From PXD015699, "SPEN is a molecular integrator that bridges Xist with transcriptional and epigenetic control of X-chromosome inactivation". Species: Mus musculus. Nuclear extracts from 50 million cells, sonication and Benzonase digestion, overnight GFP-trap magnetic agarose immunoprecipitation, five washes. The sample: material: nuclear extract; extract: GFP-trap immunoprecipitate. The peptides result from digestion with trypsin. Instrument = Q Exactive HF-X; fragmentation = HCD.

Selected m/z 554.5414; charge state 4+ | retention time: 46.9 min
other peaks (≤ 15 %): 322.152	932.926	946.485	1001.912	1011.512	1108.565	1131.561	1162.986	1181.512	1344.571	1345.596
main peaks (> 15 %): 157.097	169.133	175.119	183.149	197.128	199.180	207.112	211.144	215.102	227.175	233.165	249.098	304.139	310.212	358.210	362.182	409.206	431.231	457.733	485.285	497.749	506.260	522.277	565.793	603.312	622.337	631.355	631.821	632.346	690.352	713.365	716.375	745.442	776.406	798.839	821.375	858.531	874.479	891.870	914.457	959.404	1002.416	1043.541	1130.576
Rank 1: LLVDVDESTLSPEEQKERK
Confidence: 0.90
Modifications: none | Calculated monoisotopic mass: 2214.1380 Da | Precursor mass error: -0.7 ppm | Share of listed intensity explained: 23% | Bond coverage: 7 of 18 | From protein: Splicing factor 3B subunit 1 (Sf3b1, Q99NB9) | Location: 478-496 | Protein's organism: Mus musculus | Neutral mass: 2214.136 Da | Residues the ladder does not order: V3-E7, S8-T9, E13-R18
Marked peaks:
ion	m/z
a2	199.180
b2	227.175
y8^2+	522.277
y9^2+	565.793
y10^2+	622.337
b18^3+	690.352
y12^2+	716.375
y7	946.485
y8	1043.541
y9	1130.576